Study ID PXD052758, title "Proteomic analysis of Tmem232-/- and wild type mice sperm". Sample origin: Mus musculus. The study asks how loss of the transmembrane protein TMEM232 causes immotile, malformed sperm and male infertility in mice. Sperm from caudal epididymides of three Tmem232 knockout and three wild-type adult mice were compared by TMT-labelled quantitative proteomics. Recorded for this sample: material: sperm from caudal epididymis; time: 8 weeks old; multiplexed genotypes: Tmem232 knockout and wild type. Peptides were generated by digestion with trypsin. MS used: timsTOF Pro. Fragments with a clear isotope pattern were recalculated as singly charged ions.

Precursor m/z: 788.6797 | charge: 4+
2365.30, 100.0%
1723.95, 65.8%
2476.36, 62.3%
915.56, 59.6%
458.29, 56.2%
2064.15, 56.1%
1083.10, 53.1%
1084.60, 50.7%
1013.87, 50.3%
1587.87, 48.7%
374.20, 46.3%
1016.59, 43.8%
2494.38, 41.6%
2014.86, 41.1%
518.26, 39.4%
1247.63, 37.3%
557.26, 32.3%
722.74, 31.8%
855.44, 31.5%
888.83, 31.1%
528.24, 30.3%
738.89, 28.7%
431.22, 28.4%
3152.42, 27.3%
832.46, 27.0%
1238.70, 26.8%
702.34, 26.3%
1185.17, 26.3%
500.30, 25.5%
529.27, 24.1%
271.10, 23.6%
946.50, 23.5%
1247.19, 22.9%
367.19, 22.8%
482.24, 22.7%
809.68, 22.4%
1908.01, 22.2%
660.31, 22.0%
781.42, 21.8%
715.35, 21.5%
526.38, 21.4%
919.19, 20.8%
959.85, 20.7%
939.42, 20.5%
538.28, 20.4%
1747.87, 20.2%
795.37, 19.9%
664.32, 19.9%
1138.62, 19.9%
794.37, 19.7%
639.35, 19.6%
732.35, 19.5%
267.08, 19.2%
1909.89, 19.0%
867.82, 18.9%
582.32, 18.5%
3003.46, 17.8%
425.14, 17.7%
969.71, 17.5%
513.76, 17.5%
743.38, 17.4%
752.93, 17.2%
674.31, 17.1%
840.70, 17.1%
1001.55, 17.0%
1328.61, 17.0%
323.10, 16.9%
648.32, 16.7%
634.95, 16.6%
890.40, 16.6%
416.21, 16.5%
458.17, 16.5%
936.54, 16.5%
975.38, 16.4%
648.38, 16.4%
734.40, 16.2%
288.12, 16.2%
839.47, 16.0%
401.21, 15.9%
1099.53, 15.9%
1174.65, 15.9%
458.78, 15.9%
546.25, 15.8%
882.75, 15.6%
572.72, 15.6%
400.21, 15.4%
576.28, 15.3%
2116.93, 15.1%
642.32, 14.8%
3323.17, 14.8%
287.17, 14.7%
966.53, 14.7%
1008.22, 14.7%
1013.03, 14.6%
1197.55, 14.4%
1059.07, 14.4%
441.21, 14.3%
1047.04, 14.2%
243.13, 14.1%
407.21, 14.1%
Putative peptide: LSGSGSGLQSLTNILHLC(cam)SPLTSEKIPTLK
Confidence: 0.90
Alternatives: -
Precursor error: -2.0 ppm
Matched intensity: 28%
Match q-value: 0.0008
Protein match: Lysosomal Pro-X carboxypeptidase (Prcp, Q7TMR0)
Species: Mus musculus
Neutral mass: 3150.690 Da
Residues whose order the peaks leave open: L1-G7, S10-L11, N13-L15, H16-L21, S23-I26, P27-K30
Fragment assignments: internal-SLTN at 416.21; y4 at 458.29; y9-NH3++ at 500.30; a7 at 518.26; b7-H2O at 528.24; b7 at 546.25; y12-H2O++ at 648.38; y8 at 915.56; y9 at 1016.59; y19++ at 1083.10; y21-NH3++ at 1174.65; y22-NH3++ at 1238.70; y22++ at 1247.19; y15 at 1723.95; y18 at 2064.15; y21 at 2365.30; y22-NH3 at 2476.36